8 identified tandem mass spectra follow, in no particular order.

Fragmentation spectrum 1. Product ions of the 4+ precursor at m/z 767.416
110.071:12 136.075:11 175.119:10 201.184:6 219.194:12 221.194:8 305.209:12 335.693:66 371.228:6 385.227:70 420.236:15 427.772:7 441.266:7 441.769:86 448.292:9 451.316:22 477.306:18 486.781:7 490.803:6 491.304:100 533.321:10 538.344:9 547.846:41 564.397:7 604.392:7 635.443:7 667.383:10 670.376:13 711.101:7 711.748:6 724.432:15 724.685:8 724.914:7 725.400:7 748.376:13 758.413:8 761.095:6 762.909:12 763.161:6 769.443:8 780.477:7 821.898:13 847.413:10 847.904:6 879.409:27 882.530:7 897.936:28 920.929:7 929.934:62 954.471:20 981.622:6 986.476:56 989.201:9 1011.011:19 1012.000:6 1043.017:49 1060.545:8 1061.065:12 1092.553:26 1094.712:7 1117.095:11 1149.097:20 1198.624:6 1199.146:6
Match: (+304.21)-DLHVLVILTDM(+15.99)SSYADALREVSAAR picked at isotope +1 - high
Calculated mass: 3064.6170 Da; Cleavages seen: 13 of 24; Order taken from the database: S12-D16, A17-A24
Assignments:
y1: 175.119
y9++: 486.781
y14++: 748.376
y15++: 821.898
y16++: 879.409
y17++: 929.934
y18++: 986.476
y19++: 1043.017
y20++: 1092.553
y21++: 1149.097
y22++: 1198.624
b1: 420.236
b2: 533.321
b3: 670.376
b3++: 335.693
b4: 769.443
b4++: 385.227
b5: 882.530
b5++: 441.769
b6++: 491.304
b7++: 547.846
b8++: 604.392
y16-CH4SO++: 847.413
y17-CH4SO++: 897.936
y17-H2O++: 920.929
y18-CH4SO++: 954.471
y19-CH4SO++: 1011.011
y20-CH4SO++: 1060.545
y21-CH4SO++: 1117.095
precursor-NH3++++: 762.909
immonium H: 110.071
immonium Y: 136.075
whole tag: 305.209
precursor-NH3++++ isotope: 763.161

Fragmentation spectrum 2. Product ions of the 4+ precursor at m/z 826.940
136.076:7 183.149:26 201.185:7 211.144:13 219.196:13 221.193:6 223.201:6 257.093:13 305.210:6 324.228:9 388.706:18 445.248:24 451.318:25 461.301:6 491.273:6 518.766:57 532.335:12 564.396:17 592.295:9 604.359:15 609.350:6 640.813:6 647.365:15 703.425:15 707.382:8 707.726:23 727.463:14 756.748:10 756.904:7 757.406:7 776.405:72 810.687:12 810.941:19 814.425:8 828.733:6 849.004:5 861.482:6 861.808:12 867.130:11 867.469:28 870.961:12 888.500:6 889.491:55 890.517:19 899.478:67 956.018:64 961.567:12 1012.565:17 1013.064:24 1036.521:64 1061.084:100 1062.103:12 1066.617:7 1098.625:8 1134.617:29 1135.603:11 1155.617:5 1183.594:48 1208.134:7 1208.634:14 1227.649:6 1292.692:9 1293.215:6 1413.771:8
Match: (+304.21)-GVADEIM(+15.99)FPILGLDVWEHAYYLK(+304.21) picked at isotope +1 - high
Calculated mass: 3302.7511 Da; Cleavages seen: 21 of 22; Order taken from the database: G1-V2
Assignments:
y1: 451.318
y2: 564.396
y3: 727.463
y4: 890.517
y5: 961.567
y6: 1098.625
y7: 1227.649
y8: 1413.771
y8++: 707.382
y9++: 756.904
y10++: 814.425
y11++: 870.961
y12++: 899.478
y13++: 956.018
y14++: 1012.565
y15++: 1061.084
y15+++: 707.726
y16++: 1134.617
y16+++: 756.748
y17++: 1208.134
b2: 461.301
b3: 532.335
b4: 647.365
b5: 776.405
b6: 889.491
b7: 1036.521
b8: 1183.594
precursor-CH4SO++++: 810.687
internal-PI-CO: 183.149
internal-PI: 211.144
internal-PIL: 324.228
immonium Y: 136.076
whole tag: 305.210
y9++ isotope: 757.406
precursor-CH4SO++++ isotope: 810.941
y14++ isotope: 1013.064
y17++ isotope: 1208.634

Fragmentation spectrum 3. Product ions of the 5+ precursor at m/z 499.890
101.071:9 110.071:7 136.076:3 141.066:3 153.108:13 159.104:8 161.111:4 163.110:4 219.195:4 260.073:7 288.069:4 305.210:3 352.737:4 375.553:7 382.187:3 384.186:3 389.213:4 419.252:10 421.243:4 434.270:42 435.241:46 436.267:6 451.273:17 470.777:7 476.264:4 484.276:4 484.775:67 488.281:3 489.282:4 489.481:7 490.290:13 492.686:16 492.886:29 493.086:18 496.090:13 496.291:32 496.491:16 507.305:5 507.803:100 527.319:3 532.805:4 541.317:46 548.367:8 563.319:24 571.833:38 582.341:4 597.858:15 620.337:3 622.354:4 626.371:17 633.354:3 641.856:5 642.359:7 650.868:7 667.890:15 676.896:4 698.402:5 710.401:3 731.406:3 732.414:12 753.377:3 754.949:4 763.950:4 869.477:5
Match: (+304.21)-NALEHVILGTQFYRPK(+304.21) picked at isotope +1 - high
Calculated mass: 2493.4317 Da; Cleavages seen: 13 of 15; Order taken from the database: L3-E4, P15-K16
Assignments:
y2: 548.367
y3++: 352.737
y4++: 434.270
y5++: 507.803
y6++: 571.833
y7++: 622.354
y8++: 650.868
y10++: 763.950
b1: 419.252
b2: 490.290
b4: 732.414
b5: 869.477
b5++: 435.241
b6++: 484.775
b7++: 541.317
b8++: 597.858
b9++: 626.371
b10++: 676.896
y6-NH3++: 563.319
y8-H2O++: 641.856
y8-NH3++: 642.359
y9-H2O++: 698.402
y10-H2O++: 754.949
b6-NH3++: 476.264
b7-NH3++: 532.805
b10-H2O++: 667.890
precursor-H2O^5: 496.090
precursor-NH3^5: 496.291
immonium Q: 101.071
immonium H: 110.071
immonium Y: 136.076
whole tag: 305.210
precursor-NH3^5 isotope: 496.491

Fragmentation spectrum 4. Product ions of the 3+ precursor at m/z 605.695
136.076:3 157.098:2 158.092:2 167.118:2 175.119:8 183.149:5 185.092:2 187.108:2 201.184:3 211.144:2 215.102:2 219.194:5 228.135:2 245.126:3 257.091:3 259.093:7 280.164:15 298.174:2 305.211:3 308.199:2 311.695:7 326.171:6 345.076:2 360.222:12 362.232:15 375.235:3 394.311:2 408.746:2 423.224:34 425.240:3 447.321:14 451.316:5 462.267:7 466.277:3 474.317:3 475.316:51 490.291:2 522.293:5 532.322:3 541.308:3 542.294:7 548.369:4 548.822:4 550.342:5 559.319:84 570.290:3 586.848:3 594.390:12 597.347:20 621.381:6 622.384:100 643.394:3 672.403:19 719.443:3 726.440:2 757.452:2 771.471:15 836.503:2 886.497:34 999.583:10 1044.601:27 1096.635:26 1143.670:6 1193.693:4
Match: (+304.21)-GIFPPIN(+0.98)VLPSLSR - high
Calculated mass: 1814.0609 Da; Cleavages seen: 12 of 13; Order taken from the database: L12-S13
Assignments:
y1: 175.119
y3: 375.235
y4: 462.267
y5: 559.319
y5++: 280.164
y6: 672.403
y7: 771.471
y8: 886.497
y9: 999.583
y10: 1096.635
y10++: 548.822
y11: 1193.693
y11++: 597.347
b1: 362.232
b2: 475.316
b3: 622.384
b4: 719.443
b7: 1044.601
b8: 1143.670
y1-NH3: 158.092
y2-NH3: 245.126
y5-H2O: 541.308
y5-NH3: 542.294
a2: 447.321
a3: 594.390
internal-PS-CO: 157.098
internal-PI-CO: 183.149
internal-PS: 185.092
internal-N(+0.98)V-CO: 187.108
internal-PI: 211.144
internal-N(+0.98)V: 215.102
internal-LPS: 298.174
internal-PPI: 308.199
internal-PIN(+0.98): 326.171
internal-PPIN(+0.98): 423.224
internal-PIN(+0.98)V: 425.240
internal-PPIN(+0.98)V: 522.293
whole tag: 305.211

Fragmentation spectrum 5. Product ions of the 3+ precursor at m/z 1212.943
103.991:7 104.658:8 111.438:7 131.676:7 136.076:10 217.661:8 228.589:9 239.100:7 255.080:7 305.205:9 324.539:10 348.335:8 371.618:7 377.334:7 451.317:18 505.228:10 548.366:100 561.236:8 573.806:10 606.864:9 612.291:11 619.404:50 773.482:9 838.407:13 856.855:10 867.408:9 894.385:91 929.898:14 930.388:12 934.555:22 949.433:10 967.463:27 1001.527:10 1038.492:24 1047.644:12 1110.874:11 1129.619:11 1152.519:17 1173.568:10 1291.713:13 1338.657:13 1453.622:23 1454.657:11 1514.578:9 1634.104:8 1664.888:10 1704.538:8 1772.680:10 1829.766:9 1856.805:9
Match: (+304.21)-AFEDAEANADDYNGAIIFIDEIDSIAPK(+304.21) picked at isotope +1 - fairly high
Calculated mass: 3634.8140 Da; Cleavages seen: 9 of 27; Order taken from the database: A1-E6, N8-D11, Y12-I19, D20-E21, D23-I25
Assignments:
y1: 451.317
y2: 548.366
y3: 619.404
y6: 934.555
y7: 1047.644
y9: 1291.713
b6: 967.463
b7: 1038.492
b11: 1453.622
internal-FIDE: 505.228
immonium Y: 136.076

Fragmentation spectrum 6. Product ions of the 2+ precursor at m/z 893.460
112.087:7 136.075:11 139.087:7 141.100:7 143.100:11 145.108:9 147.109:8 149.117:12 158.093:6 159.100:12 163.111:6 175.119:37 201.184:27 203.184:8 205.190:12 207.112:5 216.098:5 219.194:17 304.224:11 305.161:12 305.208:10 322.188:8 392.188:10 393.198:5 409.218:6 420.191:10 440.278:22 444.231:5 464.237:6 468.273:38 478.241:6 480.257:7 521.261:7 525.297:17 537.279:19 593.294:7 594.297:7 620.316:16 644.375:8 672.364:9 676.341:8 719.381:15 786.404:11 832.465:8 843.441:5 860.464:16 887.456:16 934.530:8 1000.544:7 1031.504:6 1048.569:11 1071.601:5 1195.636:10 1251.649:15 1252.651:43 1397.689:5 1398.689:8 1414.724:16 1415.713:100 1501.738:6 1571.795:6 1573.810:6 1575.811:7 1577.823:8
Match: (+304.21)-YGFNTIVM(+15.99)GASFR picked at isotope +3 - high
Calculated mass: 1781.9077 Da; Cleavages seen: 11 of 12; Order taken from the database: V7-M8
Assignments:
y1: 175.119
y2: 322.188
y3: 409.218
y4: 480.257
y5: 537.279
y7++: 392.188
b1: 468.273
b2: 525.297
b3: 672.364
b4: 786.404
b5: 887.456
b6: 1000.544
y1-NH3: 158.093
y2-NH3: 305.161
y6-CH4SO: 620.316
y7-CH4SO: 719.381
y8-CH4SO: 832.465
y12-CH4SO: 1251.649
a1: 440.278
a3: 644.375
internal-GAS: 216.098
immonium R-NH3: 112.087
immonium Y: 136.075
y12-CH4SO isotope: 1252.651

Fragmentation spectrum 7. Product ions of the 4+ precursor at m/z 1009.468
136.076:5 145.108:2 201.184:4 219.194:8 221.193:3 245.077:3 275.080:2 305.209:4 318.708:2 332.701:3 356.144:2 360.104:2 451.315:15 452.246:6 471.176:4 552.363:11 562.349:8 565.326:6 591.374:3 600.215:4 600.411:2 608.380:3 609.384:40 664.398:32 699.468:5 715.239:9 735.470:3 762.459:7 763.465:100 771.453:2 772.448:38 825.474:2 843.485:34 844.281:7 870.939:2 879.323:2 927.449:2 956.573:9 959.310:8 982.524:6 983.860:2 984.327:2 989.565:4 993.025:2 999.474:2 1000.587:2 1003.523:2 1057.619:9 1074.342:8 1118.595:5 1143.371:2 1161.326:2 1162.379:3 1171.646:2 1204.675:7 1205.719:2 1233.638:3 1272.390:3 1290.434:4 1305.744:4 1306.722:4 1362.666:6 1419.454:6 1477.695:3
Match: (+304.21)-M(+15.99)LVVPEEDEDEDDSEELC(+57.02)NC(+57.02)TFTLAYGTK(+304.21) picked at isotope +1 - fairly high / (+304.21)-M(+15.99)LVVPEEDEDEDDSEELC(+57.02)N(+0.98)C(+57.02)TFTLAYGTK(+304.21) - very low
The 1 Da shift has two readings: isotope or deamidation.
Calculated mass: 4032.8264 Da; Cleavages seen: 18 of 28; Order taken from the database: P5-E6, E11-C20
Assignments for the first candidate:
y1: 451.315
y2: 552.363
y3: 609.384
y4: 772.448
y5: 843.485
y6: 956.573
y7: 1057.619
y8: 1204.675
y9: 1305.744
b1: 452.246
b2: 565.326
b3: 664.398
b4: 763.465
b6: 989.565
b7: 1118.595
b8: 1233.638
b9: 1362.666
b10: 1477.695
y3-H2O: 591.374
y5-H2O: 825.474
b4-CH4SO: 699.468
a4: 735.470
internal-ED: 245.077
internal-C(+57.02)N: 275.080
internal-PEE: 356.144
internal-DED: 360.104
internal-PEEDE: 600.215
internal-PEEDED: 715.239
immonium Y: 136.076
whole tag: 305.209

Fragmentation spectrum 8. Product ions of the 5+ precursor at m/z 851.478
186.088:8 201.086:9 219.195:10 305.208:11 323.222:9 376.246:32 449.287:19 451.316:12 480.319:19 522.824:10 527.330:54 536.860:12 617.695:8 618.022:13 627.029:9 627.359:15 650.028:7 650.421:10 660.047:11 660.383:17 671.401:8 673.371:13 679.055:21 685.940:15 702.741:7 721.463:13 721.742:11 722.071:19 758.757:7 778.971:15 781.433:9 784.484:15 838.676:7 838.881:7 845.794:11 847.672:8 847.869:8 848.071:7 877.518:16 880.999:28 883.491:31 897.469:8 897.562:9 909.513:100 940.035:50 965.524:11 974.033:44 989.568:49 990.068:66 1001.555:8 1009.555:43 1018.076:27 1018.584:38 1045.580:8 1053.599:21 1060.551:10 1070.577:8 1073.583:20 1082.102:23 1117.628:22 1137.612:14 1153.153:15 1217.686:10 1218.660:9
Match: (+304.21)-APPTILFIDEIHNLVGAGAAEGGM(+15.99)DAANLLK(+304.21)PALAR picked at isotope +2 - high
Calculated mass: 4250.3347 Da; Cleavages seen: 21 of 35; Order taken from the database: P2-T4, F7-N13, G23-M24, N28-L29, P32-R36
Assignments:
y5: 527.330
y6++: 480.319
y7++: 536.860
y9++: 650.421
y10++: 685.940
y11++: 721.463
y12++: 778.971
y14++: 880.999
y15++: 909.513
y16++: 974.033
y17++: 1009.555
y17+++: 673.371
y19++: 1073.583
y21++: 1137.612
b1: 376.246
b4: 671.401
b5: 784.484
b6: 897.562
b13++: 883.491
b14++: 940.035
b15++: 989.568
b16++: 1018.076
b17++: 1053.599
b18++: 1082.102
b19++: 1117.628
b20++: 1153.153
y15-CH4SO++: 877.518
y16-NH3++: 965.524
precursor-NH3^5: 847.672
internal-AN: 186.088
internal-AE: 201.086
precursor-NH3^5 isotope: 847.869
precursor-NH3^5 2nd isotope: 848.071
b15++ isotope: 990.068
b16++ isotope: 1018.584

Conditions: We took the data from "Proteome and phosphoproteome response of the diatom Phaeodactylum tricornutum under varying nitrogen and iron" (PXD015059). This one is from Phaeodactylum tricornutum. The diatom Phaeodactylum tricornutum was grown under varying iron levels over a diel cycle, or under short-term nitrogen changes with different nitrogen sources. The proteome and phosphoproteome were profiled with iTRAQ labelling to find phosphorylation changes tied to nutrient status. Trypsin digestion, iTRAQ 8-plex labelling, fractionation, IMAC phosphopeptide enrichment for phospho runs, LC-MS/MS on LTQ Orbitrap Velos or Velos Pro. Peptides were produced with trypsin as the protease. Acquisition instrument: LTQ Orbitrap Velos.